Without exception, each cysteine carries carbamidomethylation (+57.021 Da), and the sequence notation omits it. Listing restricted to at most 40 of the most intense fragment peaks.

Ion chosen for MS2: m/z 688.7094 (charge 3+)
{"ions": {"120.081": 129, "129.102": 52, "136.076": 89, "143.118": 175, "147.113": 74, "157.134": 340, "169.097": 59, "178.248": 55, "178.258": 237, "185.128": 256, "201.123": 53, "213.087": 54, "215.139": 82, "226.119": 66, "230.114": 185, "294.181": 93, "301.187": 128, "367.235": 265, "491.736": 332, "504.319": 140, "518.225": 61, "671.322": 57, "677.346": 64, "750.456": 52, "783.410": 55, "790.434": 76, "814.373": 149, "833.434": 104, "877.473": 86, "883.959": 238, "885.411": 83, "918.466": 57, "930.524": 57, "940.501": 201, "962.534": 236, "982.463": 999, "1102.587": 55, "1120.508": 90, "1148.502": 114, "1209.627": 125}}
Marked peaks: none made
Match: none found
Precursor neutral mass: 2063.106 Da

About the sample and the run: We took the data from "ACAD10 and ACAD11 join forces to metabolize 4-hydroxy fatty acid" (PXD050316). Sample from Homo sapiens. HA/SBP-tagged ACAD10 affinity-purified from HepG2 lysate with anti-HA or streptavidin beads; S-Trap digestion with trypsin/LysC; nano-LC reversed-phase C18 gradient; Orbitrap Fusion Lumos DDA with HCD, Orbitrap MS1/MS2; Proteome Discoverer Sequest search. The sample: material: cell lysate affinity pull-down; extract: anti-HA pull-down. The proteins had been digested by trypsin. MS/MS on Orbitrap Fusion Lumos, fragmentation by HCD.